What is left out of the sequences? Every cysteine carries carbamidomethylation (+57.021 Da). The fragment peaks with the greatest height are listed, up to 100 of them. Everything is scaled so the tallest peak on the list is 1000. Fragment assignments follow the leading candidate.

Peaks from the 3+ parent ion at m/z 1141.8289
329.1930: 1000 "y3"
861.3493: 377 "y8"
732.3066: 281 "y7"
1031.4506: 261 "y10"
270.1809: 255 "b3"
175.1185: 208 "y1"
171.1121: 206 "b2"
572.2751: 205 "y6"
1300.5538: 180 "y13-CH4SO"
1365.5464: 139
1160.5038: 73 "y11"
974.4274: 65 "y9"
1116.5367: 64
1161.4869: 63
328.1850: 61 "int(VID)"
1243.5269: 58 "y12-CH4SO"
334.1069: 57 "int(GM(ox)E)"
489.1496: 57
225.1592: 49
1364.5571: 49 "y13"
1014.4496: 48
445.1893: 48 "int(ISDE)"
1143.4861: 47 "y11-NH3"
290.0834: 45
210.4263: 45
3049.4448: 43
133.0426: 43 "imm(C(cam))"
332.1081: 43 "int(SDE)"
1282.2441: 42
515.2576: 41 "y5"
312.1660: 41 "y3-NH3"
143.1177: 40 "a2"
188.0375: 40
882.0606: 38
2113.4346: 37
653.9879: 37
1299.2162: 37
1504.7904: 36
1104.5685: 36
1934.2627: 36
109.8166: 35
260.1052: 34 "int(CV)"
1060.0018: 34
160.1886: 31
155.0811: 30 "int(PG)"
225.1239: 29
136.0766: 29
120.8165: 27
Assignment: VAVIDSGLDDEECVISDELGM(ox)EGIECGGEPGR
P(correct): 90%
Elemental formula: C138H223N37O58S3
Monoisotopic mass: 3422.4800 Da
Mass error: -4.4 ppm
Share of listed intensity explained: 77%
Bonds covered: 12 of 31
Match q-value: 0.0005
Source protein: Calcineurin-like phosphoesterase domain-containing protein (PHATRDRAFT_48680, B7G833)
Position in protein: 452-483
Organism: Phaeodactylum tricornutum
Stretches of unproven order: V1-A2, I4-L19, G20-M21, G28-E29, P30-G31

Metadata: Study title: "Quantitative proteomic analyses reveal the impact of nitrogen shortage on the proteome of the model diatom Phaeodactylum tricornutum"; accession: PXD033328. This sample is of Phaeodactylum tricornutum origin. Sample conditions: strain: Pt1 CCMP2561; material: cells; time: 7 days. Enzyme used for proteolysis: trypsin. Instrument: Q Exactive HF; fragmentation: HCD.